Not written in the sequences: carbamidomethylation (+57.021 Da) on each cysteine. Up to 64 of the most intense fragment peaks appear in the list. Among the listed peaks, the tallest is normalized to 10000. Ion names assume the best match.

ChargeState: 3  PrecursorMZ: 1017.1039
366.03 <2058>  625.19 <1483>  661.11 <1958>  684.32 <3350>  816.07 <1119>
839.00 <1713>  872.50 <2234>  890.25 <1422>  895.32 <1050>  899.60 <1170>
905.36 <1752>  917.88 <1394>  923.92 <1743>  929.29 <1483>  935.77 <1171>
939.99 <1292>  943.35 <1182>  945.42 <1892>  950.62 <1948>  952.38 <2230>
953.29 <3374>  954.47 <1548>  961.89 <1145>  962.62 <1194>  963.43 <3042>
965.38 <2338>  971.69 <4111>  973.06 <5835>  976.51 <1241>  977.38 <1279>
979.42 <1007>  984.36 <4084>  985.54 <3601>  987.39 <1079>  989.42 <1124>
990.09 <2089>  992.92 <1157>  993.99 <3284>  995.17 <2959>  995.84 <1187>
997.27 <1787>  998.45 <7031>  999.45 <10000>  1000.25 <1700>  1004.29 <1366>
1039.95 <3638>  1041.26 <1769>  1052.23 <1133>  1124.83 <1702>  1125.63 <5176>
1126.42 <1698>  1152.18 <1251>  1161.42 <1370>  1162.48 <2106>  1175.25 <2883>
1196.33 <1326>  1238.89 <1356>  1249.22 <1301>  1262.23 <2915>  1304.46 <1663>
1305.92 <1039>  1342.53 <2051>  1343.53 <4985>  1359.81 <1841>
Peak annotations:
684.32 → b6-H2O
872.50 → b8
905.36 → y8
917.88 → y17^2+
973.06 → b18^2+
976.51 → y9
1039.95 → y19^2+
1342.53 → b13-NH3
Proposed peptide: EEGEQEVAVDEGSDENKVEAEEEGAENK - 90%
Modified residues: none; Mass error: +3.1 ppm; Explained intensity: 15%; Protein's organism: Mus musculus; Neutral mass: 3048.290 Da

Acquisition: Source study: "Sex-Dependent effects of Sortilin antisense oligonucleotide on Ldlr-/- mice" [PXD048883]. The sample was sourced from Mus musculus. Sample conditions: material: aortic arch; genotype: Ldlr knockout; medium: high-fat diet; time: 15 weeks of treatment; treatment: control antisense oligonucleotide (ASO-CT). Proteolysis: trypsin. The instrument in this experiment was Orbitrap Fusion Lumos; ions were fragmented by CID. MS2 resolution: low (0.5 m/z tolerance).